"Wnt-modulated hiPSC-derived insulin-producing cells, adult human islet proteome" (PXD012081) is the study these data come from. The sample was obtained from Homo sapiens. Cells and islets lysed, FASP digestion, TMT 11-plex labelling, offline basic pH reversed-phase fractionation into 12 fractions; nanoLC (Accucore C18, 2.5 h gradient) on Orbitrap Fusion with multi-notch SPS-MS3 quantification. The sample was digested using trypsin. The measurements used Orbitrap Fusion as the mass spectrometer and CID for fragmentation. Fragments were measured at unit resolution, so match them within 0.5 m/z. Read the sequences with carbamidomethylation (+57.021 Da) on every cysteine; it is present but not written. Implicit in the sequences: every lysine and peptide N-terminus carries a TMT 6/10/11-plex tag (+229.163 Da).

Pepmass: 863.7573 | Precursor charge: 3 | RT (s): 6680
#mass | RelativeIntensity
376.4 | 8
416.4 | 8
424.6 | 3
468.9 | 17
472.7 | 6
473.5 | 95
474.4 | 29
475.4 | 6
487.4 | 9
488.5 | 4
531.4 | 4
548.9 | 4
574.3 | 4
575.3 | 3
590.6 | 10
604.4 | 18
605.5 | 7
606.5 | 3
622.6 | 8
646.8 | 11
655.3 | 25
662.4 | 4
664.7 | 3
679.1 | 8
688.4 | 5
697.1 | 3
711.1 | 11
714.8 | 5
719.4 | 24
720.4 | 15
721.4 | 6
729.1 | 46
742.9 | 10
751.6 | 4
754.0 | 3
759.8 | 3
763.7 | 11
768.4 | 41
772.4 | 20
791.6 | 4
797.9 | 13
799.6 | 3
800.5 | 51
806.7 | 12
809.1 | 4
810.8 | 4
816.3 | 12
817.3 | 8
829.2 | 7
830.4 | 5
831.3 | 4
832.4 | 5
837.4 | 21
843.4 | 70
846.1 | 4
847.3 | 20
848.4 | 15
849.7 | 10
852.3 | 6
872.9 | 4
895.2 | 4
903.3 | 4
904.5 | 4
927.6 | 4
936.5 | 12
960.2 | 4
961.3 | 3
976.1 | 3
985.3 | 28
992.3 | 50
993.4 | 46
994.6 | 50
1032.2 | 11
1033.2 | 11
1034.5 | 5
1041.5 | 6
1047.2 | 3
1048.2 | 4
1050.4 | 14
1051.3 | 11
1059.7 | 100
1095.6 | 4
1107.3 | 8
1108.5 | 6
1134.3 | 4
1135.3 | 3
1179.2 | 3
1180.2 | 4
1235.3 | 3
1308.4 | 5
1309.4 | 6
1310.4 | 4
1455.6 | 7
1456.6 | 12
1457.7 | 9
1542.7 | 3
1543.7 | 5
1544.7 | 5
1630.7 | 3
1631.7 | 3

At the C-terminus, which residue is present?
That is lysine (K).

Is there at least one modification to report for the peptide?
The answer is yes: oxidation on M9.

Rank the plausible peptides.
SVASNQSEM[+15.9949]EFSSLQDMPK (prob. 99%)

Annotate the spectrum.
* 376.4 = y1+
* 416.4 = b2+
* 473.5 = y2+
* 474.4 = y2+ M+1
* 487.4 = b3+
* 574.3 = b4+
* 590.6 = b9++
* 604.4 = y3+
* 605.5 = y3+ M+1
* 688.4 = b5+
* 719.4 = y4+
* 816.3 = b6+
* 817.3 = b6+ M+1
* 847.3 = y5+
* 1455.6 = b11+
* 1542.7 = b12+

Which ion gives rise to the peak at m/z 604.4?
You are looking at y3+ at m/z 604.4, which corresponds to the last 3 residues (MPK), charge 1+.

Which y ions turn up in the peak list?
y1, y2, y3, y4 and y5.

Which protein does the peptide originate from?
Cell cycle and apoptosis regulator protein 2 (CCAR2, Q8N163), residues 675 to 693.

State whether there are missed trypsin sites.
Count: 0.